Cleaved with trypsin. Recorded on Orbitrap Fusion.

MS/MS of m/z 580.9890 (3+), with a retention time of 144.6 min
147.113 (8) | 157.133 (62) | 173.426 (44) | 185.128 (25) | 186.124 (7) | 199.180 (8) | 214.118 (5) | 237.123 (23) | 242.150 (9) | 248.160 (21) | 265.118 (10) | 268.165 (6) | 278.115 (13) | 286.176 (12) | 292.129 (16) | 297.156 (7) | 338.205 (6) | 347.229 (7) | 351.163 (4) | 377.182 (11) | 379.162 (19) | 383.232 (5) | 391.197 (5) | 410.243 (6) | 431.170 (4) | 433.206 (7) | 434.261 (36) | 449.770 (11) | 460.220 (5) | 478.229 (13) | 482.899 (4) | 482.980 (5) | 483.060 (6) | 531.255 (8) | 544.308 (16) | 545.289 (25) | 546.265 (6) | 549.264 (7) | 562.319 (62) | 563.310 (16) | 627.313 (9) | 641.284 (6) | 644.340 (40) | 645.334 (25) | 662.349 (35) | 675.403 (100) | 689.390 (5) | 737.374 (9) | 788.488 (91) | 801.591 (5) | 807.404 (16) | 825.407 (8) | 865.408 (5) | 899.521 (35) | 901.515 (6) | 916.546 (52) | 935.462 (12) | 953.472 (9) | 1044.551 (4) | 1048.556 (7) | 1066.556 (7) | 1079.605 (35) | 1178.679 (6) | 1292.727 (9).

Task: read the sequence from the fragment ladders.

Precursor neutral mass is 1739.945 Da (m/z 580.9890, charge state 3+).

y ions, from the C-terminus, starting at water plus a proton (19.018):
y1 147.113: +128.095 = K
y2 248.160: +101.047 = T
y3 347.229: +99.069 = V
y4 434.261: +87.032 = S
y5 562.319: +128.058 = Q
y6 675.403: +113.084 = L/I
y7 788.488: +113.085 = L/I
y8 916.546: +128.058 = Q
y9 1079.605: +163.059 = Y
y10 1178.679: +99.074 = V
y11 1292.727: +114.048 = N
From the final y ion to the whole peptide (MH+): 448.23 = an unresolved gap

b ions: N-terminus first, starting mass one proton (1.007):
b2 185.128: +184.121 = maybe A + L/I; order not shown
b3 286.176: +101.048 = T
b(n) 662.349: +376.173 = an unresolved gap
b(n) 825.407: +163.058 = Y
b(n) 953.472: +128.065 = Q
b(n) 1066.556: +113.084 = L/I

b 286.176 plus y 1292.727 differs from the neutral mass plus two protons by 163.06 = Y

The steps fix [gap 184.121]TYNVYQLLQSVTK, where a mass stands for residues that they leave open. L = Leu or Ile.

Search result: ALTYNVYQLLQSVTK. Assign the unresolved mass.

184.121: AL, 184.121 by calculation
The peptide's calculated mass is 1739.946 Da.

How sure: confident
Peak identities: y1 (147.113), y2 (248.160), y3 (347.229), y4 (434.261), y5 (562.319), y6 (675.403), y6++ (338.205), y7 (788.488), y8 (916.546), y9 (1079.605), y10 (1178.679), y11 (1292.727), b2 (185.128), b3 (286.176), b6 (662.349), b7 (825.407), b8 (953.472), b9 (1066.556), y5-H2O (544.308), y5-NH3 (545.289), y8-NH3 (899.521), y8-H2O++ (449.770), b3-H2O (268.165), b6-H2O (644.340), b7-H2O (807.404), b8-H2O (935.462), a2 (157.133), int(NV-CO) (186.124), int(NV) (214.118), int(TY-CO) (237.123), int(QL) (242.150), int(TY) (265.118), int(YN) (278.115), int(YQ) (292.129), int(YNV) (377.182), int(TYN) (379.162), int(VYQ) (391.197), int(TYNV) (478.229)